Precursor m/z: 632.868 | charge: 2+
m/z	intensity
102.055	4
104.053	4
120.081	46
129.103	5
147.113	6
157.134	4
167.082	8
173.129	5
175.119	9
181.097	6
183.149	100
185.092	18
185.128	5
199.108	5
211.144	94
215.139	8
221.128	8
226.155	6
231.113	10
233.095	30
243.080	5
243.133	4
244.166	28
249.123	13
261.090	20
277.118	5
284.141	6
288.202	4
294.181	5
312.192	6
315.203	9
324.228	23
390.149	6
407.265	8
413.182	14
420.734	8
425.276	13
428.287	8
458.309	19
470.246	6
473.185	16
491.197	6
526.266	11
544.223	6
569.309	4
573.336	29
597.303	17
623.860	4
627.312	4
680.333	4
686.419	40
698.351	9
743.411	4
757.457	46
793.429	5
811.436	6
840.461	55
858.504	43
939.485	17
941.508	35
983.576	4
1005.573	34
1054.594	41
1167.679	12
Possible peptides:
- PLLTPWELAPK: 99%
Modified residues: none; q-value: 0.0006; Observed mass: 1263.721 Da; Residues whose order the peaks leave open: W6-E7
What each peak is:
imm E	102.055
y1-H2O	129.103
y1	147.113
int. LA-CO	157.134
int. TP-H2O	181.097
a2	183.149
int. LA	185.128
int. TP	199.108
b2	211.144
int. LT	215.139
y2-H2O	226.155
int. EL	243.133
y2	244.166
int. PW	284.141
int. LTP-H2O	294.181
int. LTP	312.192
y3	315.203
b3	324.228
b4-H2O	407.265
int. PWE	413.182
y7(2+)	420.734
b4	425.276
y4	428.287
int. PWEL	526.266
int. PWELA	597.303
precursor-H2O(2+)	623.860
y6	743.411
y7	840.461
y8	941.508
y9	1054.594
y10	1167.679

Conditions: Sample source (organism): Methylocystis hydrogenophila. Recorded for this sample: strain: SC2; material: cells. Digested with trypsin. Instrument = Q Exactive.